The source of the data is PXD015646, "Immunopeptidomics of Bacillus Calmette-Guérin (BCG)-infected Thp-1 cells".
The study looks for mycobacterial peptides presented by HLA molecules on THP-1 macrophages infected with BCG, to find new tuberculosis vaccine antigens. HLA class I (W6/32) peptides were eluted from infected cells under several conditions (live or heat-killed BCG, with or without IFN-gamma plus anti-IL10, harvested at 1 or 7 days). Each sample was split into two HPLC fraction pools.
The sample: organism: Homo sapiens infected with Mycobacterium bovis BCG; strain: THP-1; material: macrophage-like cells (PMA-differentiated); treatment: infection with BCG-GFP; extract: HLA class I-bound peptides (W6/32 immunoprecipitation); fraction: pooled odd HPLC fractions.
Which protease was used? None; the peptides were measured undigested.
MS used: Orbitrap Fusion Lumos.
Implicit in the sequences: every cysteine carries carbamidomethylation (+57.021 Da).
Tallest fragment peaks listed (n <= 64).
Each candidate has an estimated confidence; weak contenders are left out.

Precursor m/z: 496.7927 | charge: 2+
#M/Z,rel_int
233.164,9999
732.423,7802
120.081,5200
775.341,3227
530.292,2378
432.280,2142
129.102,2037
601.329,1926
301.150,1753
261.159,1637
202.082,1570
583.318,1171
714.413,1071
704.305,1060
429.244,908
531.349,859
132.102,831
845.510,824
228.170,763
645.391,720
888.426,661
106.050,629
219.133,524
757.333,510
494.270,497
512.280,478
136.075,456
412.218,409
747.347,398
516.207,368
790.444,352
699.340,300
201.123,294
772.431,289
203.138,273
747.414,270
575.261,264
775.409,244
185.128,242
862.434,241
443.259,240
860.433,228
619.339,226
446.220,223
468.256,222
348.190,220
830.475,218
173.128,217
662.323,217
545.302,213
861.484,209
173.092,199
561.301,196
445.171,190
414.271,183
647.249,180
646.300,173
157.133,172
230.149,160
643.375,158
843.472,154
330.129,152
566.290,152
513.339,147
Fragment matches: 132.102 (y1 +L); 203.138 (y2 +A); 432.280 (y4 +KT); 531.349 (y5 +V); 645.391 (y6 +N); 732.423 (y7 +S); 845.510 (y8 +I); 261.159 (b2 +FI); 348.190 (b3 +S); 561.301 (b5 +NV); 790.444 (b7 +KT); 861.484 (b8 +A); 185.128 (y2-H2O); 414.271 (y4-H2O); 513.339 (y5-H2O); 714.413 (y7-H2O); 772.431 (b7-H2O); 843.472 (b8-H2O); 233.164 (a2); 173.092 (int TA); 173.128 (int IS-CO); 201.123 (int IS); 202.082 (int SN); 228.170 (int VK); 230.149 (int KT); 301.150 (int SNV); 429.244 (int SNVK); 443.259 (int NVKT); 120.081 (immonium F)
Leading candidate: FISNVKTAL
Confidence in the match: confident, 99%
Mods: none | Formula: C46H77N11O13 | Monoisotopic mass: 991.5702 Da | Mass error: +0.6 ppm | Explained intensity: 66% | Bond coverage: 7 of 8 | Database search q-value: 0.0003 | Order not fixed by the main ion series: K6-T7